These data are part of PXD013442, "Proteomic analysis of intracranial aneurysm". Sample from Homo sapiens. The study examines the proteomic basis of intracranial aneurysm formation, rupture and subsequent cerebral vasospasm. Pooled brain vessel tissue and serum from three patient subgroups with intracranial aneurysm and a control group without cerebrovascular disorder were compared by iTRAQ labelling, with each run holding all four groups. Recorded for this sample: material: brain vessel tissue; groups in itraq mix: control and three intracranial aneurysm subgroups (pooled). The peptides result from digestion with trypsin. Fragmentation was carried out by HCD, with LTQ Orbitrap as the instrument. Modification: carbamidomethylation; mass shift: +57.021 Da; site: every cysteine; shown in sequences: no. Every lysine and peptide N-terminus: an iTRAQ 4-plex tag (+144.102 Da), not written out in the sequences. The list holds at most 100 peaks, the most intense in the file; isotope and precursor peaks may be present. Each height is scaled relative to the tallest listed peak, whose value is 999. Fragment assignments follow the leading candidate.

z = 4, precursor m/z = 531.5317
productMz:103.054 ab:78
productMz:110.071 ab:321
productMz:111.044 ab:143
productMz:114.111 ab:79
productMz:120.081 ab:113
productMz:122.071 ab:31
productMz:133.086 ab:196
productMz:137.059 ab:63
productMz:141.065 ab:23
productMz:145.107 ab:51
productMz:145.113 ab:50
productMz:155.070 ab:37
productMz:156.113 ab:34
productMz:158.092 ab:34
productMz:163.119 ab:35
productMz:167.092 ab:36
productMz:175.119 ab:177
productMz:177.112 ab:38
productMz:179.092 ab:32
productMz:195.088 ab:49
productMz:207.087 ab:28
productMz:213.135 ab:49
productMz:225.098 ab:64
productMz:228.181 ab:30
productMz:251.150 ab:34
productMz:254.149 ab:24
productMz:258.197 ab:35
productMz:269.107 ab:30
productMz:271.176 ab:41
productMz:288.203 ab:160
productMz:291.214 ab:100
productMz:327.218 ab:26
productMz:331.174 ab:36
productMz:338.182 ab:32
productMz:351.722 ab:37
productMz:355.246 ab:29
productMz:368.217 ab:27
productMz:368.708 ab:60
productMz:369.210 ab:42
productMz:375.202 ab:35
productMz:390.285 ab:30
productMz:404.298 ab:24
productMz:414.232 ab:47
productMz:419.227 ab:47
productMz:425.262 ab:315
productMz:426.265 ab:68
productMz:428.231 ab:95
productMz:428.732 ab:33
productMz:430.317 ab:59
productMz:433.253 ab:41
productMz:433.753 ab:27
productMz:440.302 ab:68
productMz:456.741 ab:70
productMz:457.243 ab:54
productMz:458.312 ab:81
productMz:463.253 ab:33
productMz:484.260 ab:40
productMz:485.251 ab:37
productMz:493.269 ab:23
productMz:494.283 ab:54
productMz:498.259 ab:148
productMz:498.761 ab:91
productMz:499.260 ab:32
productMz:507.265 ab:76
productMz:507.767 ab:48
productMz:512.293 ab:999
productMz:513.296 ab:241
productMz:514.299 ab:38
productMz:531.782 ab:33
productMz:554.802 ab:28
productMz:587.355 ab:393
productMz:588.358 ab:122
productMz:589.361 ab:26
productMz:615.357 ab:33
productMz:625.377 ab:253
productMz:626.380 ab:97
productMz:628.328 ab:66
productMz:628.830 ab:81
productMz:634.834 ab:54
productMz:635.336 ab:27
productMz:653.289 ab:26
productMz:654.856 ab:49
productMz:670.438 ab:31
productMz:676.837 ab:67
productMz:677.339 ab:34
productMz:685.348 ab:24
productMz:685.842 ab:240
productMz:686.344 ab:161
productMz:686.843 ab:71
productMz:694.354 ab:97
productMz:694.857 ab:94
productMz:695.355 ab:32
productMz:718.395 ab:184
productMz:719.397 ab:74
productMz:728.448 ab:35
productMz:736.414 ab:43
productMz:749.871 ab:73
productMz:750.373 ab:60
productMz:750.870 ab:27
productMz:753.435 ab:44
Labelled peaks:
y4	512.293
b4	587.355
immonium H	110.071
y3	425.262
y5	625.377
y4 isotope	513.296
b11++	685.842
b5	718.395
y1	175.119
b11++ isotope	686.344
y2	288.203
b8-H2O++	498.259
b4 isotope	588.358
y5 isotope	626.380
y12-H2O++	694.354
b6++	428.231
y12-H2O++ isotope	694.857
b8-H2O++ isotope	498.761
b3	458.312
b10++ isotope	628.830
tag reporter	114.111
b8++	507.265
b5 isotope	719.397
b12++	749.871
b11++ 2nd isotope	686.843
b7++	456.741
b3-H2O	440.302
y3 isotope	426.265
b11-H2O++	676.837
b10++	628.328
internal-SH	225.098
b12++ isotope	750.373
y6-NH3++	368.708
a3	430.317
y11++	634.834
y4-H2O	494.283
b7++ isotope	457.243
y3++	213.135
internal-HG	195.088
b8++ isotope	507.767
b6-H2O++	419.227
y6	753.435
y6-NH3	736.414
y6-NH3++ isotope	369.210
y2-NH3	271.176
y4 2nd isotope	514.299
internal-HG-CO	167.092
b1	258.197
internal-HL	251.150
y1-NH3	158.092
b11-H2O++ isotope	677.339
b6++ isotope	428.732
internal-LSH	338.182
y12-H2O++ 2nd isotope	695.355
b8-H2O++ 2nd isotope	499.260
internal-MH	269.107
internal-SH-H2O	207.087
b9-H2O++	554.802
y11++ isotope	635.336
y6-H2O++	368.217
b12++ 2nd isotope	750.870
b4 2nd isotope	589.361
b2-H2O	327.218
Peptide call: ISIEMHGTLEDQLSHLR
Confidence in the match: high, 99%
Runners-up: nothing close
Formula: C88[13C]3H151N26[15N]O29S | Error: +0.7 ppm | Bond coverage: 14 of 16 | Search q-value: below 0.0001 | Protein: Alpha-actinin-1 (ACTN1, P12814) | Location: 656-672 | Protein's organism: Homo sapiens | Measured neutral mass: 2122.098 Da